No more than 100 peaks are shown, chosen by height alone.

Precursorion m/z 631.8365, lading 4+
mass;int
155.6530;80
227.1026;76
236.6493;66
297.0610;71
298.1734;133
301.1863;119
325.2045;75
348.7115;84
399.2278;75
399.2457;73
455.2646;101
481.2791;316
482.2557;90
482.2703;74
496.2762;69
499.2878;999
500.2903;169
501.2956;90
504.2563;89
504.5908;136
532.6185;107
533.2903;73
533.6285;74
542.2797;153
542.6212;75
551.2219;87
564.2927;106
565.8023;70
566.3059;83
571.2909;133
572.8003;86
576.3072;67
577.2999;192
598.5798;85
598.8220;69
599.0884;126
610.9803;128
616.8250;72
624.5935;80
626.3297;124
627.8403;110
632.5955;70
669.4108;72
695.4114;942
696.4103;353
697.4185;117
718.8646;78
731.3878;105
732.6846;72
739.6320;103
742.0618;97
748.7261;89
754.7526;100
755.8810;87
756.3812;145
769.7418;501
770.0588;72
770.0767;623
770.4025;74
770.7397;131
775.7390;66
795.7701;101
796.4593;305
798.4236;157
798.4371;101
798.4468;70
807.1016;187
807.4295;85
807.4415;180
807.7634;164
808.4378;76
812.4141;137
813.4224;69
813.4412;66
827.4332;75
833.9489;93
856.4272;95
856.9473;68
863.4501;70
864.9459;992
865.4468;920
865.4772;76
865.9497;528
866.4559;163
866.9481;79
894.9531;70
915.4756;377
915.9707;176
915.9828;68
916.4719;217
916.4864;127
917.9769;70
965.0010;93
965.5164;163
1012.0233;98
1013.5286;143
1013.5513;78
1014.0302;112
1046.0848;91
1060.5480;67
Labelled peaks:
  864.9459 y14^2
  915.4756 y15^2 +T
  965.0010 y16^2 +V
  1013.5286 y17^2 +P
  742.0618 y19^3 +PT
  775.7390 y20^3 +T
  301.1863 b3 +KAT
  499.2878 b5 +PT
  695.4114 b7 +PV
  796.4593 b8 +T
  577.2999 b11^2 +PEM
  731.3878 b19^3
  807.1016 b21^3 +NI
  856.4272 y14-NH3^2
  481.2791 b5-H2O
  482.2557 b5-NH3
  227.1026 internal PE
  399.2278 internal TPVT
  399.2457 internal KRN
  496.2762 internal PTPVT
  500.2903 b5+i
  501.2956 b5+2i
  696.4103 b7+i
  697.4185 b7+2i
  807.4295 b21^3+i
  807.4415 b21^3+i
  807.7634 b21^3+2i
  865.4468 y14^2+i
  865.9497 y14^2+2i
  866.4559 y14^2+3i
  915.9707 y15^2+i
  915.9828 y15^2+i
  916.4719 y15^2+2i
  916.4864 y15^2+2i
  1014.0302 y17^2+i
Putative peptide: KATPTPVTPEMQRVKRNQENIS, probability 0.99
PTMs: none
Calculated monoisotopic mass: 2523.3228 Da
Precursor error: -2.3 ppm
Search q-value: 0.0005
Measured neutral mass: 2523.317 Da
Order not shown by the fragments: K1-A2, P4-T5, P9-M11, Q12-E19, N20-I21

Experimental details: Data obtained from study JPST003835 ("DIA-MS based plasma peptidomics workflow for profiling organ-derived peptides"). The biological source of the sample is Mus musculus. The sample: material: muscle; extract: endogenous peptide extract. Enzyme field: none; sample not digested. Spectrometer: timsTOF HT.